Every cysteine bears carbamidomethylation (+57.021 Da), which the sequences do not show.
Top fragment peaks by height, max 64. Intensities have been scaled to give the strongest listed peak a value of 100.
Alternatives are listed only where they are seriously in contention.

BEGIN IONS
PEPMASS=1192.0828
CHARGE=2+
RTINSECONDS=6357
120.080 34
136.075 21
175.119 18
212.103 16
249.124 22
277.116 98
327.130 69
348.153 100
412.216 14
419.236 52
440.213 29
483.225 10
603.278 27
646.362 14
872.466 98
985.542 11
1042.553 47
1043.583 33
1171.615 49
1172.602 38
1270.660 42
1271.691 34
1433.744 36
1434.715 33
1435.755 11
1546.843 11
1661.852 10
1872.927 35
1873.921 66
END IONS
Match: FEAYPNDLYVEGLPENIPFR
How sure: firm
PTMs: none
Molecular formula: C112H159N25O33
Monoisotopic mass: 2382.1532 Da
Precursor mass error: -0.9 ppm
Intensity explained: 84%
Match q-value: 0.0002
Protein match: General transcription factor II-I (Gtf2i, Q5U2Y1)
Protein positions: 476-495
What each peak is:
120.080 immonium F
136.075 immonium Y
175.119 y1
212.103 PN internal
249.124 a2
277.116 b2
327.130 PND internal
348.153 b3
419.236 y3
440.213 PNDL internal
603.278 PNDLY internal
646.362 y5
872.466 y7
985.542 y8
1042.553 y9
1171.615 y10
1270.660 y11
1433.744 y12
1546.843 y13
1661.852 y14
1872.927 y16
1873.921 y16 M+1

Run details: Derived from Rattus norvegicus. Sample details: material: neonatal cardiomyocyte and sympathetic neuron co-culture cells; treatment: co-culture with sympathetic stellate neurons. Enzymatic digestion was performed using trypsin. Acquisition instrument: Q Exactive.